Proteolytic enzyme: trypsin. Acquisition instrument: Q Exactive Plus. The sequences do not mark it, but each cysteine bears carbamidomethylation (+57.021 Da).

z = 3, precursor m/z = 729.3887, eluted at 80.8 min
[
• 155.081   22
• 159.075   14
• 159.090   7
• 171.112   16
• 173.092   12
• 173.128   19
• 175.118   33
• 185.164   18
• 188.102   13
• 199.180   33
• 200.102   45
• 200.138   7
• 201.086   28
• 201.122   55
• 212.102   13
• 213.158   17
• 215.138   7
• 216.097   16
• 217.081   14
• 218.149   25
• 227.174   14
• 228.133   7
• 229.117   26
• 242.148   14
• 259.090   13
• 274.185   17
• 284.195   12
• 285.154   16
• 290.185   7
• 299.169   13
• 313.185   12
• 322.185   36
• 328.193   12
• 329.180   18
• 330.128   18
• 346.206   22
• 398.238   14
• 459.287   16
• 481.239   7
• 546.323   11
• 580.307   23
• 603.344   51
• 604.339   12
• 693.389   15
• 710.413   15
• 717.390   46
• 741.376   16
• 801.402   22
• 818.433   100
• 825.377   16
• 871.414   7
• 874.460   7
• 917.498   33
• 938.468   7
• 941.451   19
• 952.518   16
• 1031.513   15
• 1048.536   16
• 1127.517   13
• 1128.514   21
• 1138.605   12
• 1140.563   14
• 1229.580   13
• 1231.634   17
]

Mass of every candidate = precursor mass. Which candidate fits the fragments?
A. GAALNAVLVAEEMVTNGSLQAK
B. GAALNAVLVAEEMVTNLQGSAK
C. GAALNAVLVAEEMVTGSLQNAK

Final answer: A, GAALNAVLVAEEMVTNGSLQAK. Series b and y, matched ions: 13 for A, 10 for B and 9 for C.

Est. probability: 0.99
Peak annotations: {"818.433": "y8", "201.122": "y2-NH3", "603.344": "y6", "717.390": "y7", "200.102": "b3", "917.498": "y9", "201.086": "internal AE", "218.149": "y2", "580.307": "b7-NH3", "801.402": "y8-NH3", "346.206": "y3", "185.164": "internal VL-CO", "330.128": "internal AEE", "329.180": "y3-NH3", "213.158": "internal VL", "171.112": "internal AV", "459.287": "y4", "1048.536": "y10", "285.154": "internal NAV", "216.097": "internal TN", "710.413": "b8", "693.389": "b8-NH3", "1031.513": "y10-NH3", "398.238": "internal LNAV", "242.148": "internal LQ", "259.090": "internal EE", "188.102": "internal TN-CO", "299.169": "internal ALN", "313.185": "b4", "1138.605": "b12", "328.193": "y3-H2O", "284.195": "internal AVL", "173.092": "internal AE-CO", "546.323": "y5", "228.133": "internal LN", "481.239": "b6-NH3", "200.138": "y2-H2O"}